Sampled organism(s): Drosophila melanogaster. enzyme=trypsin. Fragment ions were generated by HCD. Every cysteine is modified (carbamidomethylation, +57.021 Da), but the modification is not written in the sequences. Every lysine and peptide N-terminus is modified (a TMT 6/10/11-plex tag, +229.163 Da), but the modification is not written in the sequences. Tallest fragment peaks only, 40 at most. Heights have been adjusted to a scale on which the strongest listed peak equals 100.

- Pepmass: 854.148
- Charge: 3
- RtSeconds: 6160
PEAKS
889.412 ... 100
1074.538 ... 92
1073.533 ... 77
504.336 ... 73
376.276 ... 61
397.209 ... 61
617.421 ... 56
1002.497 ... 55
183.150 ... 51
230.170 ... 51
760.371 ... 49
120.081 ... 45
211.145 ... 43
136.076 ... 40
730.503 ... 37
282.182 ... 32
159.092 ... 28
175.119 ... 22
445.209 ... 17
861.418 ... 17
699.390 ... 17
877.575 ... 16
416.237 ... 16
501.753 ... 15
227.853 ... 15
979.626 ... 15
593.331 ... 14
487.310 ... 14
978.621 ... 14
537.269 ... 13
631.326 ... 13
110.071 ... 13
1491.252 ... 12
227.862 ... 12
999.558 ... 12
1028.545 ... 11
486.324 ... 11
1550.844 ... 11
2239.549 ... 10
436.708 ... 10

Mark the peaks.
[(376.276, "y1"), (504.336, "y2"), (617.421, "y3"), (730.503, "y4"), (877.575, "y5"), (978.621, "y6"), (416.237, "b2"), (631.326, "b5"), (760.371, "b6"), (889.412, "b7"), (1002.497, "b8"), (1073.533, "b9"), (486.324, "y2-H2O"), (487.310, "y2-NH3"), (861.418, "a7"), (183.150, "internal PL-CO"), (211.145, "internal PL"), (282.182, "internal LAP"), (397.209, "internal PLAD"), (120.081, "imm. F"), (230.170, "cleaved tag"), (979.626, "y6 iso1"), (1074.538, "b9 iso1")]

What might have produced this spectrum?
ADGGTEELAPLADLTFLLQK
Probability: 0.99

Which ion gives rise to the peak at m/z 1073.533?
The ion b9 gives the peak at m/z 1073.533; it corresponds to the first 9 residues (ADGGTEELA), charge 1+.

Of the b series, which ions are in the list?
b2, b5, b6, b7, b8 and b9.

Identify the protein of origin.
Probable alpha-aspartyl dipeptidase (CG2200, Q9VYH3), residues 221 to 240.

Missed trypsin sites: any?
None were missed.